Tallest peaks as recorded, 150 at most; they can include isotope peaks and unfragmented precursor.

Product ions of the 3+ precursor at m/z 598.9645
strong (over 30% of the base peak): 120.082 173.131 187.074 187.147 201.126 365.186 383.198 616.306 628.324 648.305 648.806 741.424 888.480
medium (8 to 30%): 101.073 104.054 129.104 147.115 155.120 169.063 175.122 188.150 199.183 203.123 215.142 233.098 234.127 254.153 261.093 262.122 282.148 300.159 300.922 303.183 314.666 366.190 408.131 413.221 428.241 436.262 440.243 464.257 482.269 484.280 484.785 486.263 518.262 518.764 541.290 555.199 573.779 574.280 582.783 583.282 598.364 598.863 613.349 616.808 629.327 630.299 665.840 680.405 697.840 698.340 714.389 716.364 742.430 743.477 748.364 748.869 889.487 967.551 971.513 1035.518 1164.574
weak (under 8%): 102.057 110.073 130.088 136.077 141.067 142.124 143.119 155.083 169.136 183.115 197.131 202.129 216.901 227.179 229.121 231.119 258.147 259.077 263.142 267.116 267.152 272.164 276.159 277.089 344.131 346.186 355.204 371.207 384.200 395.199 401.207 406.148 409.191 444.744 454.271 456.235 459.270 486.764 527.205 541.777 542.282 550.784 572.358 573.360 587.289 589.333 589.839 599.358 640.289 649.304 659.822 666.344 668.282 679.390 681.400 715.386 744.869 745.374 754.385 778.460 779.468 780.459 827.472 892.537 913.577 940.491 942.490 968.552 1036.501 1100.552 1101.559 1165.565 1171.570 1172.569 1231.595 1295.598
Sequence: EGLTVMEM[Oxidation]FISTHGAR
Assignment confidence: very strong, 99%
Modifications: oxidation on M8 | Elemental formula: C76H123N21O25S2 | Calculated mass: 1793.8440 Da | Mass error: +15.4 ppm | Matched intensity: 47% | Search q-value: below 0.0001 | Order not fixed by the main ion series: E1-G2, G14-A15
Ions assigned: 175.122 y1 | 303.183 y3 | 440.243 y4 | 541.290 y5 | 628.324 y6 | 314.666 y6²⁺ | 371.207 y7²⁺ | 888.480 y8 | 444.744 y8²⁺ | 1035.518 y9 | 518.262 y9²⁺ | 582.783 y10²⁺ | 1295.598 y11 | 648.305 y11²⁺ | 697.840 y12²⁺ | 748.364 y13²⁺ | 187.074 b2 | 300.159 b3 | 401.207 b4 | 971.513 y9-CH4SO | 486.263 y9-CH4SO²⁺ | 550.784 y10-CH4SO²⁺ | 573.779 y10-H2O²⁺ | 616.306 y11-CH4SO²⁺ | 665.840 y12-CH4SO²⁺ | 716.364 y13-CH4SO²⁺ | 169.063 b2-H2O | 282.148 b3-H2O | 383.198 b4-H2O | 482.269 b5-H2O | 102.057 a1 | 272.164 a3 | 408.131 internal MEM[Oxidation] | 555.199 internal MEM[Oxidation]F | 104.054 M immonium | 110.073 H immonium | 120.082 F immonium | 384.200 b4-H2O 13C | 486.764 y9-CH4SO²⁺ 13C | 518.764 y9²⁺ 13C | 574.280 y10-H2O²⁺ 13C | 583.282 y10²⁺ 13C | 616.808 y11-CH4SO²⁺ 13C | 629.327 y6 13C | 648.806 y11²⁺ 13C | 649.304 y11²⁺ 13C2 | 666.344 y12-CH4SO²⁺ 13C | 698.340 y12²⁺ 13C | 748.869 y13²⁺ 13C | 889.487 y8 13C

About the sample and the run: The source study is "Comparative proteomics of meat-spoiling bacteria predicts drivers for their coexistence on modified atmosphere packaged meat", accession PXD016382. Experimental condition: material: bacterial cells; medium: meat simulation medium; time: exponential growth phase. Cleaved with trypsin. Fragment spectra were generated by HCD and measured on Q Exactive HF-X.